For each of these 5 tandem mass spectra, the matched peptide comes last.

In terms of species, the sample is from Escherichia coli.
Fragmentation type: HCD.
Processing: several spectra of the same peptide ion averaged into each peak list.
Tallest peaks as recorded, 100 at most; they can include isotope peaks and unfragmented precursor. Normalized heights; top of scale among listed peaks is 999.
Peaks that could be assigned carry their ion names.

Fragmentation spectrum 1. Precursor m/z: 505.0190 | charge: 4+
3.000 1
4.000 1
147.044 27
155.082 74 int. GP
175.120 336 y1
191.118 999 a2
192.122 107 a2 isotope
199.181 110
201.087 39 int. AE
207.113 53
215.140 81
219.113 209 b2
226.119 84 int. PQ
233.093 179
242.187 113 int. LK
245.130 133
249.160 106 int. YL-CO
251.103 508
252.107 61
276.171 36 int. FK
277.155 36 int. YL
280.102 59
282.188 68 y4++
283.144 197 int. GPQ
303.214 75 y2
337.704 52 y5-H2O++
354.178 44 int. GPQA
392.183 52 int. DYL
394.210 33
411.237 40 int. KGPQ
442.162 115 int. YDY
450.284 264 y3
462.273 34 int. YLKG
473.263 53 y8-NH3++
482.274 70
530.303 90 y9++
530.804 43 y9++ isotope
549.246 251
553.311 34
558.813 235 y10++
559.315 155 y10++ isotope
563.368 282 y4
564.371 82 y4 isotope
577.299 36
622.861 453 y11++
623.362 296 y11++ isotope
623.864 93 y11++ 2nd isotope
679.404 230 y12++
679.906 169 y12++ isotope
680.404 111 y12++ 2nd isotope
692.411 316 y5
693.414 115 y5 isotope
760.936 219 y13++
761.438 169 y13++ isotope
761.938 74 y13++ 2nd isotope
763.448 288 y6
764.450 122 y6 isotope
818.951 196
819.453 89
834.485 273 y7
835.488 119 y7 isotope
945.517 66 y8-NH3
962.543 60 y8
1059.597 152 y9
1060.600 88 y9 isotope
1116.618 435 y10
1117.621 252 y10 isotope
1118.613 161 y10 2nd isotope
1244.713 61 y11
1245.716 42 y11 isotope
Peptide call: AFYDYLKGPQAAEIFKR [high]

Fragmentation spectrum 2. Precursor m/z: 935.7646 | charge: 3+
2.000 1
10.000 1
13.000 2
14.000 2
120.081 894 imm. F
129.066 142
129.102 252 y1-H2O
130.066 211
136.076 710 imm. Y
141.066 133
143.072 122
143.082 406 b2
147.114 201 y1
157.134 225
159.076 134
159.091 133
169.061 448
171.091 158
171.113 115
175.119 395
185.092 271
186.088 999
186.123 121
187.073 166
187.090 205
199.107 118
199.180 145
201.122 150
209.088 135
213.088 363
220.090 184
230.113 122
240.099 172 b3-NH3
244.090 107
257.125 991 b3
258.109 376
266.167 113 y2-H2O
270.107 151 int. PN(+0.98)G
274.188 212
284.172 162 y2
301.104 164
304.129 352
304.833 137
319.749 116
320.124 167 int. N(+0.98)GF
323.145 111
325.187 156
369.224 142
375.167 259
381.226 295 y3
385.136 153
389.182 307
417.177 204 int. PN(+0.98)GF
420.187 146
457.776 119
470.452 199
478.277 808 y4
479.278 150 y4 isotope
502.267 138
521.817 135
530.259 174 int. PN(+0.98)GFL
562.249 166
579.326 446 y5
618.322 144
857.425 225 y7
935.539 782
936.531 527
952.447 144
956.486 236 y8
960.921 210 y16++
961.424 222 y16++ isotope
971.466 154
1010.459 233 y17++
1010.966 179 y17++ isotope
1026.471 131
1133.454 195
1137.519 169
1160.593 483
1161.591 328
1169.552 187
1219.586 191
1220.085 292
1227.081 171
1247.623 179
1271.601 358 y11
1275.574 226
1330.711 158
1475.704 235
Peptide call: AANPN(+0.98)GFLVYFSDHGEEVYDTPPHK [fairly high] / AAN(+0.98)PNGFLVYFSDHGEEVYDTPPHK [very low]

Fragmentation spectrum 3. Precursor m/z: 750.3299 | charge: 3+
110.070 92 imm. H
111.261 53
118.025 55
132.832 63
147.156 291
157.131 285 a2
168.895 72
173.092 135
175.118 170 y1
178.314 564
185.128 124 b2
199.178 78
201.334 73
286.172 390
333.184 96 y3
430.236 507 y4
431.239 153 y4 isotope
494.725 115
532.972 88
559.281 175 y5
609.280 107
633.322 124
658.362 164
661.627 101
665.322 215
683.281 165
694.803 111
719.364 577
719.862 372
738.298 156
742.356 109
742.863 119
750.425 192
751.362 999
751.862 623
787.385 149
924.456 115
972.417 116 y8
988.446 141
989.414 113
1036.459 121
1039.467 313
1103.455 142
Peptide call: ALQSM(+15.99)WETWQEM(+15.99)HEPGTR [fairly high]

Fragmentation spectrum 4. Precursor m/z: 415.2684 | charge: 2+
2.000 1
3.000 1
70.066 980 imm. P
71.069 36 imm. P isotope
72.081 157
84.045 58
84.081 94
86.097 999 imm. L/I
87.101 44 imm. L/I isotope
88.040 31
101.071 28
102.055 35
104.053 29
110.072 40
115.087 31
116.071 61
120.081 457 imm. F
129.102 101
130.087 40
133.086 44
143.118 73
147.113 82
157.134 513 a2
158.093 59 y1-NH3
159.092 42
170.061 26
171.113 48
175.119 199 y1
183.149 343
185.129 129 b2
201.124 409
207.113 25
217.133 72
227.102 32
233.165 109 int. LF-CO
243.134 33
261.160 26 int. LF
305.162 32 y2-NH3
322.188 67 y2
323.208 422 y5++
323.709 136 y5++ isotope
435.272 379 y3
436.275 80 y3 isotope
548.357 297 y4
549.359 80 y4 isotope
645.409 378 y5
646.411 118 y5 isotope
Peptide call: ALPLLFR [high]

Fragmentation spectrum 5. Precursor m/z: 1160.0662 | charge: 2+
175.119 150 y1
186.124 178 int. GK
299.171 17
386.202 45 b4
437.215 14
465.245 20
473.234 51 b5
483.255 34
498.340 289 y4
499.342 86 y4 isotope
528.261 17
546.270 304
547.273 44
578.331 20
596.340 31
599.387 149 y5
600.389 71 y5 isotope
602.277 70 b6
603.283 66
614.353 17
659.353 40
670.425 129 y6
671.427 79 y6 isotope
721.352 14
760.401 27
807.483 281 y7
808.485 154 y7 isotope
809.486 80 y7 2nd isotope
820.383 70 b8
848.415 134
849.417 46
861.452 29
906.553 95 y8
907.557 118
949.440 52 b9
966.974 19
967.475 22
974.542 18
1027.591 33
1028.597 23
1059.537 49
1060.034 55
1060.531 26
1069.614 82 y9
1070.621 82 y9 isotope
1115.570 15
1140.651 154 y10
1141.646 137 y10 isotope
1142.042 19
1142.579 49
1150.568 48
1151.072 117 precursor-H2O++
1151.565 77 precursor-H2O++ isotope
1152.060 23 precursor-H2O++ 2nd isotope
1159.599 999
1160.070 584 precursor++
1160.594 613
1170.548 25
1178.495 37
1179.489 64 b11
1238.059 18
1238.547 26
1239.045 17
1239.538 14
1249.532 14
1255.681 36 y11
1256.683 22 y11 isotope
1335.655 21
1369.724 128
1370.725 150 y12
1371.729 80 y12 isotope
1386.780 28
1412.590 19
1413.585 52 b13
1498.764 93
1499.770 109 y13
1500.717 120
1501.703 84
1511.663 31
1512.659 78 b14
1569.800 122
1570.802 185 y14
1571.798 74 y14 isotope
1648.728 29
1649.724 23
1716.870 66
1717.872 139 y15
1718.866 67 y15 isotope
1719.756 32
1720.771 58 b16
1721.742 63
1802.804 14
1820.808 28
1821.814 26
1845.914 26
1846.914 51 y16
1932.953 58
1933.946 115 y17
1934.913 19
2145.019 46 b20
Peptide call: AEGKSEFAEN(+0.98)DAYVHATPLIR [high]